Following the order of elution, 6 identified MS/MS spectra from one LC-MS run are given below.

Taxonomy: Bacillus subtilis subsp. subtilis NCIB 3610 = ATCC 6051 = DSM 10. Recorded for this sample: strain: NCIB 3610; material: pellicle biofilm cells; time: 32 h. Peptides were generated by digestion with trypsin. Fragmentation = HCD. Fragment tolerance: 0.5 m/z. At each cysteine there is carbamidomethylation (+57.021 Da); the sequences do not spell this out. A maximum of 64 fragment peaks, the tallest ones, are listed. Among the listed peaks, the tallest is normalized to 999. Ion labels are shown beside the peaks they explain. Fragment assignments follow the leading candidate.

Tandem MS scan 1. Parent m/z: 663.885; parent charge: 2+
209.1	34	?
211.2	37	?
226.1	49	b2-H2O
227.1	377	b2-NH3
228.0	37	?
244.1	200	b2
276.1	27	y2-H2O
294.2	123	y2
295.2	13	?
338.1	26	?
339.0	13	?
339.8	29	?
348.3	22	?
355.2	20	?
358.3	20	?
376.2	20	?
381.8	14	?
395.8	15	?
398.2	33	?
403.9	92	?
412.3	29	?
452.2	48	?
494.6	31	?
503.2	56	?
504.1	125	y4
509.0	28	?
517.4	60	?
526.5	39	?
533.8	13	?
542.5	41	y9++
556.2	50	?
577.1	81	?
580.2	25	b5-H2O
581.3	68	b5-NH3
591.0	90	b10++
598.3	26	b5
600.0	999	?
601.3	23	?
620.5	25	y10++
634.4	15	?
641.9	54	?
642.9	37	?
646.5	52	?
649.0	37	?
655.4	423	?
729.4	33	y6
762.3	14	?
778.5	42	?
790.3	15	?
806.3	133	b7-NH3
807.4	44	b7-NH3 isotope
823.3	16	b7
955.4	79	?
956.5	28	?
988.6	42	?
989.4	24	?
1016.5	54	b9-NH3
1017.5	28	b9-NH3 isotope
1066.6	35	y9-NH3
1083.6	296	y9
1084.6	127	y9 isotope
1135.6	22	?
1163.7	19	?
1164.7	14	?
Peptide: SRPTRPQPLFK (near certain, 99%)
Bond coverage: 6 of 10 | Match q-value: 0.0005 | Measured neutral mass: 1325.755 Da

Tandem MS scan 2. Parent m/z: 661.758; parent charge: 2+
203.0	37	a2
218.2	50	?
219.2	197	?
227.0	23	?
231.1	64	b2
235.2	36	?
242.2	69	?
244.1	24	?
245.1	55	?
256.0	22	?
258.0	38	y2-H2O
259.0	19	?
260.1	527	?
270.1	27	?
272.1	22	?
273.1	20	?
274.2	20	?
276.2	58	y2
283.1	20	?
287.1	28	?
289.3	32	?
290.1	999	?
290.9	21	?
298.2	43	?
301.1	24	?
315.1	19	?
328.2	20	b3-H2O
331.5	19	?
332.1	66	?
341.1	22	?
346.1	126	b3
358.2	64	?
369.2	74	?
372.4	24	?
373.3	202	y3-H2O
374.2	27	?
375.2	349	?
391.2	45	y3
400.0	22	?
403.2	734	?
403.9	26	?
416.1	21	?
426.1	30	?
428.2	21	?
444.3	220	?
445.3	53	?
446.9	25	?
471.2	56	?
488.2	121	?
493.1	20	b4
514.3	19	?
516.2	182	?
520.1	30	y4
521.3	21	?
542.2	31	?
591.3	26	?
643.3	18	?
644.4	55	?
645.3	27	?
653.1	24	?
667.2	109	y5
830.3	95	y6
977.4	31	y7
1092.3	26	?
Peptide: DDDFYFEDEK (very likely, 90%)
Bond coverage: 7 of 9 | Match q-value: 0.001 | Measured neutral mass: 1321.501 Da

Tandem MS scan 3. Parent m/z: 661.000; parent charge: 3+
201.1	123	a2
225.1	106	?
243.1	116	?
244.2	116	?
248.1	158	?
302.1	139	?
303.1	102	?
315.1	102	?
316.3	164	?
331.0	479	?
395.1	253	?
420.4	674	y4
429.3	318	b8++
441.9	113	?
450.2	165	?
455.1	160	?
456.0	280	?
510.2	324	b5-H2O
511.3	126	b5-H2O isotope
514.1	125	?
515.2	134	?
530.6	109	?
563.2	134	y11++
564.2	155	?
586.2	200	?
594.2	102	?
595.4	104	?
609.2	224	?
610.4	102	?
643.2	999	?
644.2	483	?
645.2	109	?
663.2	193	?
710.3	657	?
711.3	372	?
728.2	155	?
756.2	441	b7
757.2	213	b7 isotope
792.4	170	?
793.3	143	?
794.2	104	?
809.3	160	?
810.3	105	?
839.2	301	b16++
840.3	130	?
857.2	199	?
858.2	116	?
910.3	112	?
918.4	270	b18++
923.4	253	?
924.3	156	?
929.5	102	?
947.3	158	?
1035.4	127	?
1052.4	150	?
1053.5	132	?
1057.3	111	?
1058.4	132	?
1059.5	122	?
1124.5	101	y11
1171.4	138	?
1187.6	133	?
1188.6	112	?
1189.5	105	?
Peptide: MPSVLVETAFITNASDASK (very likely, 90%)
Bond coverage: 5 of 18 | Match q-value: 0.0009 | Measured neutral mass: 1979.978 Da

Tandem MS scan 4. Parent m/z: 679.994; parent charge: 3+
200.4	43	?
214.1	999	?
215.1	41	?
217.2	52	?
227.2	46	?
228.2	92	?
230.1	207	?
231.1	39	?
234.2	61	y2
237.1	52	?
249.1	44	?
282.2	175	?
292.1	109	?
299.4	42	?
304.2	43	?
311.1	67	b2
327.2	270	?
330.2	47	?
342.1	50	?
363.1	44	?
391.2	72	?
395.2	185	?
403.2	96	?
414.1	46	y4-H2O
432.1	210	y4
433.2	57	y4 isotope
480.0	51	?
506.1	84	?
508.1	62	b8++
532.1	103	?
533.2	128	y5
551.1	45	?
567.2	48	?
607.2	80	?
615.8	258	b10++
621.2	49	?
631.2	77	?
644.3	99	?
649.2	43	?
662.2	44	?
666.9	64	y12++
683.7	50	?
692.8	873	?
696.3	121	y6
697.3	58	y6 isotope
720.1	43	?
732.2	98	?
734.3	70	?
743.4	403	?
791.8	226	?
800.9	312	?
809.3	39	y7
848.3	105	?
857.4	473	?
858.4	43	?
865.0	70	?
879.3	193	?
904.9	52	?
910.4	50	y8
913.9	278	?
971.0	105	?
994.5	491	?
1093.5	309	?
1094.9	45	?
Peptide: YM[Oxidation]TFFHDGLTIYTPTSK (very likely, 90%)
Bond coverage: 9 of 16 | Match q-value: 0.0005 | Measured neutral mass: 2036.960 Da

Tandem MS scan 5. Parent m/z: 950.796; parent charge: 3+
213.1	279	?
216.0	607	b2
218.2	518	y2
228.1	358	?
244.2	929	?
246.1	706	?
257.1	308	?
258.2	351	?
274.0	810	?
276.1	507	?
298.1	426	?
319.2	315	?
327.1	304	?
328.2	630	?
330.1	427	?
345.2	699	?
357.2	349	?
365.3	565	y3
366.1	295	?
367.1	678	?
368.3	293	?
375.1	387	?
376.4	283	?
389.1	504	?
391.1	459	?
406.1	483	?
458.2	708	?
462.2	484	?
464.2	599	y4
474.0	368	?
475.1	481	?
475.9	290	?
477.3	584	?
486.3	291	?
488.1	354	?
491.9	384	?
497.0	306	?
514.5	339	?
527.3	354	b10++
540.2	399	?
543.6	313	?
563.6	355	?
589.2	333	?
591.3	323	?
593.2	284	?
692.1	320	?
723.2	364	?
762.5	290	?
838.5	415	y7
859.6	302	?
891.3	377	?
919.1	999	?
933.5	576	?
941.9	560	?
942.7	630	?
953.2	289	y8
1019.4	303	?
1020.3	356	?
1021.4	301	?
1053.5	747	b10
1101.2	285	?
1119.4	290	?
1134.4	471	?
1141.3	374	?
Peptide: SQGLTVHSENAQLNETGMDFQVVFAK (very likely, 90%)
Bond coverage: 7 of 25 | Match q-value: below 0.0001 | Measured neutral mass: 2849.366 Da

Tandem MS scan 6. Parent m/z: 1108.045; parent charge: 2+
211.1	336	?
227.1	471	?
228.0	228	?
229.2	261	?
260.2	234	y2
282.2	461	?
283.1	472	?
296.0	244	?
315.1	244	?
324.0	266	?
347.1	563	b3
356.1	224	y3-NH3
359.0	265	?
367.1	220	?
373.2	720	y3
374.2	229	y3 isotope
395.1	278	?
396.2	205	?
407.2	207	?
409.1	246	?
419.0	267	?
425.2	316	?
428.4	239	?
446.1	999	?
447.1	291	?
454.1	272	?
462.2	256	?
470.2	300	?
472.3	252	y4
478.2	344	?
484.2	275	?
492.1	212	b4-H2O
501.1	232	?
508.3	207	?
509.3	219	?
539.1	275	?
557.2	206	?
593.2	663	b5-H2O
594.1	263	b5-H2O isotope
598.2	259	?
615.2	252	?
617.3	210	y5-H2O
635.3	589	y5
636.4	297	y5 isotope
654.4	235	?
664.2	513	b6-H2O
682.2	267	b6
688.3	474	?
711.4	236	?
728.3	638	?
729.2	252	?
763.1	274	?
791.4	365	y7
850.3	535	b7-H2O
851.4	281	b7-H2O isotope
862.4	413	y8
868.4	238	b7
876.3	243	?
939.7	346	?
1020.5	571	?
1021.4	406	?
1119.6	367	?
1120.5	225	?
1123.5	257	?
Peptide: GECYTAWAGDELAGVYVLLK (near certain, 99%)
Bond coverage: 9 of 19 | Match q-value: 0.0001 | Measured neutral mass: 2214.075 Da